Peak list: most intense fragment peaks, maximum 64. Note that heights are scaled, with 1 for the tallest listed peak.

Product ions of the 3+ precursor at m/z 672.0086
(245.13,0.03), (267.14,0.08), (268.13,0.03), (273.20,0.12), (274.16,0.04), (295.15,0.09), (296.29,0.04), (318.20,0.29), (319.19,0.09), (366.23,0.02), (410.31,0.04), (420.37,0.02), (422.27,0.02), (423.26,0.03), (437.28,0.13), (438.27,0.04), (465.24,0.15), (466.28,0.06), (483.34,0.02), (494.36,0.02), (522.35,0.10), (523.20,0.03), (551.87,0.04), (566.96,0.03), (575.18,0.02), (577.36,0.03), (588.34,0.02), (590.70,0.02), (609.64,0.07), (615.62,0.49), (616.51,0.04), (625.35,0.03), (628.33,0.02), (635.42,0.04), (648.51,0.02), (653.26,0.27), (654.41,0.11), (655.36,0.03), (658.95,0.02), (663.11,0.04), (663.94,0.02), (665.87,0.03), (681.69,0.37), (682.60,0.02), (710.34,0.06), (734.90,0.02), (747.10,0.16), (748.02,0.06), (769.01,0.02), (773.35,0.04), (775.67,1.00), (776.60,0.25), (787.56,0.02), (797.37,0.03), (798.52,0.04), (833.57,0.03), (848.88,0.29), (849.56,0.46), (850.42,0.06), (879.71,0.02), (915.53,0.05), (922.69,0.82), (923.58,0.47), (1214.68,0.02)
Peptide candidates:
* AVFFGMGSDGTVGANKNTIK (prob. 0.99)
Modifications: none; Share of listed intensity explained: 62%; Bonds covered: 9 of 19; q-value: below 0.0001; Residues whose order the peaks leave open: A1-V2, G10-V12, G13-K20
Identified fragments: 423.26 [y8(2+)]; 551.87 [y11(2+)]; 681.69 [y14(2+)]; 747.10 [y15(2+)]; 775.67 [y16(2+)]; 848.88 [y17(2+)]; 922.69 [y18(2+)]; 615.62 [y18(3+)]; 318.20 [b3]; 465.24 [b4]; 522.35 [b5]; 653.26 [b6]; 710.34 [b7]; 797.37 [b8]; 437.28 [a4]; 625.35 [a6]; 466.28 [b4 isotope]; 523.20 [b5 isotope]; 654.41 [b6 isotope]

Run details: Sampled organism(s): Cutibacterium granulosum DSM 20700. The protease used was trypsin. Note that the data were acquired on Orbitrap Fusion Lumos with CID fragmentation. MS2 resolution: low (0.5 m/z tolerance).